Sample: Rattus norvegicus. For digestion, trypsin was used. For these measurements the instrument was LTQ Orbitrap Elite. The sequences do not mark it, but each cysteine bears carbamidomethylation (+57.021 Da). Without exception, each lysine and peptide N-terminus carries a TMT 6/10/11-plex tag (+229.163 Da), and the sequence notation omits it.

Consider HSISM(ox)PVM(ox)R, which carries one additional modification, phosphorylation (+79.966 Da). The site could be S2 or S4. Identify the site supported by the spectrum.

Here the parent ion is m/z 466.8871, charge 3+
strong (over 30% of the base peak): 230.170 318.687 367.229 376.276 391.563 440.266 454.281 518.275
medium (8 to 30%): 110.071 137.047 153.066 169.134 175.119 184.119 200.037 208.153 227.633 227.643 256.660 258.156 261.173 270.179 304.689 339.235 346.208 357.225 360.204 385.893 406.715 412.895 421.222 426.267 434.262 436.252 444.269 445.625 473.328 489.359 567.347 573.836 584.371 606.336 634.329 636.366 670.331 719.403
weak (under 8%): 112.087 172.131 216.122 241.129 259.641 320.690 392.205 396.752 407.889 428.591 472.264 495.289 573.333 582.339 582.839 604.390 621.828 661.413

Ion(s) b2^2+ at 227.633 and b3 at 567.347: match for S4, no match for S2. With the modification at S4, the peptide reads HSIS(ph)M(ox)PVM(ox)R.

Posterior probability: 98%
Peak labels: {"175.119": "y1", "421.222": "y3", "518.275": "y4", "259.641": "y4^2+", "367.229": "b1", "184.119": "b1^2+", "227.633": "b2^2+", "567.347": "b3", "258.156": "y2-CH4SO", "153.066": "y2-NH3^2+", "357.225": "y3-CH4SO", "227.643": "y4-CH4SO^2+", "436.252": "b2-H2O", "636.366": "b4-H3PO4", "318.687": "b4-H3PO4^2+", "392.205": "b5-H3PO4^2+", "339.235": "a1", "426.267": "a2", "110.071": "imm(H)", "112.087": "imm(R-NH3)", "230.170": "whole tag"}